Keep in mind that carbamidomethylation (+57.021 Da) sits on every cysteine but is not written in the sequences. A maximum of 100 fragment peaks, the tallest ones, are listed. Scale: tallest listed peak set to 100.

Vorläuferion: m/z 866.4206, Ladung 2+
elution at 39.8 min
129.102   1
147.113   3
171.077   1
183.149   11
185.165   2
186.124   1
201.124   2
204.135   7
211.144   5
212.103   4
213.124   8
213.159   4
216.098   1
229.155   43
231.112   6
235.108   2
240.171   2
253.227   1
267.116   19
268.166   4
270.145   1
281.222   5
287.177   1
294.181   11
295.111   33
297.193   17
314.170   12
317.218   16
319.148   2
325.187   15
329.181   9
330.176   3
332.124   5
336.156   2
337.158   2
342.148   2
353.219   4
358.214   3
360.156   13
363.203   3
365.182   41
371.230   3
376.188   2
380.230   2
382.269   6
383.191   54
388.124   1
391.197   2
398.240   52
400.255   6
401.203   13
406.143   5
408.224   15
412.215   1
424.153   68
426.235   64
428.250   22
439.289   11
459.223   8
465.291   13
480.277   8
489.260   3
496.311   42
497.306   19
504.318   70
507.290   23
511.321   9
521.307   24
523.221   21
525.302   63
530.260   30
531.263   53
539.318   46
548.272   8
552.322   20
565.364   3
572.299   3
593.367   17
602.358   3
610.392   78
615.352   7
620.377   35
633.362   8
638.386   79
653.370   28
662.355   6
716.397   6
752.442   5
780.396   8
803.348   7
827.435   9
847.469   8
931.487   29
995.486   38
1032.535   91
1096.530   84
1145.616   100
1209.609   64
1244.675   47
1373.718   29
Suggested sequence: M(ox)FEVLTSQM(ox)EPLFK (firm, 99%)
Formula: C78H122N16O24S2; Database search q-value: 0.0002; Residues the ladder does not order: M1-F2, S7-Q8, P11-L12
Peak identities: 129.102 y1-H2O, 147.113 y1, 231.112 b2-CH4SO, 267.116 a2, 294.181 y2, 295.111 b2, 358.214 PLF internal, 360.156 b3-CH4SO, 376.188 FEV internal, 406.143 b3-H2O, 424.153 b3, 459.223 b4-CH4SO, 504.318 y4, 523.221 b4, 615.352 y5-H2O, 633.362 y5, 716.397 y6-CH4SO, 780.396 y6, 931.487 y8-CH4SO, 995.486 y8, 1032.535 y9-CH4SO, 1096.530 y9, 1145.616 y10-CH4SO, 1209.609 y10

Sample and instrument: This sample is of Polytomella sp. SAG 198.80 origin. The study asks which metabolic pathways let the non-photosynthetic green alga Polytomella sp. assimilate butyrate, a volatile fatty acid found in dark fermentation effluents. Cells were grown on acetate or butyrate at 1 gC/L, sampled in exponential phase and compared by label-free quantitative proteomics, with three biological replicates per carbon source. Recorded for this sample: strain: SAG 198.80; material: cells; medium: HBP medium with butyrate (1 gC/L); time: exponential growth phase. Protease for the digest: trypsin. Note that the instrument was Q Exactive HF.